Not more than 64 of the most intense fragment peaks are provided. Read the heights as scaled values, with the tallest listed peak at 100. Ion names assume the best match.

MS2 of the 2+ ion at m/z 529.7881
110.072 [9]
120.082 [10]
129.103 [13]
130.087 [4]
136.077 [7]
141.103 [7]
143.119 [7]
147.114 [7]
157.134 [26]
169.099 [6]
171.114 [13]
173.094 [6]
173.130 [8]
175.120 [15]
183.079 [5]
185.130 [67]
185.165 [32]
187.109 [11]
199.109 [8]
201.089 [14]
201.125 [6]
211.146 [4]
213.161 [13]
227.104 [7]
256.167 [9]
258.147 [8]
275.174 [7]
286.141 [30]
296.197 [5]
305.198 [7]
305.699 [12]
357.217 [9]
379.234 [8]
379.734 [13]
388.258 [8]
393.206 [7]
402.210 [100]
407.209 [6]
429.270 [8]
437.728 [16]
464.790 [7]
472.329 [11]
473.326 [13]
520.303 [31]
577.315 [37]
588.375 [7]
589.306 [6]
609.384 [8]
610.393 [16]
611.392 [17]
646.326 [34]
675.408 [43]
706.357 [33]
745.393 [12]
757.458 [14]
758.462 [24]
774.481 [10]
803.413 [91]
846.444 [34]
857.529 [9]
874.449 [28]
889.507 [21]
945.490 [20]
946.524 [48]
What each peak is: [(175.120, "y1"), (407.209, "y3"), (577.315, "y5"), (706.357, "y6"), (803.413, "y7"), (402.210, "y7^2"), (874.449, "y8"), (437.728, "y8^2"), (945.490, "y9"), (185.130, "b2"), (256.167, "b3"), (393.206, "y7-18^2"), (157.134, "a2"), (141.103, "int AP-28"), (143.119, "int GL-28"), (169.099, "int AP"), (171.114, "int GL"), (199.109, "int PE-28"), (227.104, "int PE")]
Candidates, best first:
#1 LAAPEGLTMR | 99%
Modifications: none; Elemental formula: C45H79N13O14S; Calculated mass: 1057.5590 Da; Mass error: +2.5 ppm; Share of listed intensity explained: 44%; Bonds covered: 7 of 9; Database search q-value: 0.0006; From protein: Endolytic murein transglycosylase (mltG, A0A4V0YQL3)
Further peaks fit a co-eluting peptide: LVTVGPDMVK, 2+, precursor 529.80. Ions: y1 147.114, b2 213.161, y5 589.306, y6 646.326, y7 745.393, y8 846.444

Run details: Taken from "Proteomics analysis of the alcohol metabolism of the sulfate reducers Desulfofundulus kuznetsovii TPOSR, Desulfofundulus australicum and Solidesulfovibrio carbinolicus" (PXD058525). The sample: material: cells; genotype: wild type; treatment: electron donor: methanol; dose: 20 mM; medium: sulfate basal medium with cobalt and vitamin B12; time: mid-exponential phase. Enzyme used for proteolysis: trypsin. Fragmentation: HCD; instrument: Orbitrap Exploris 480.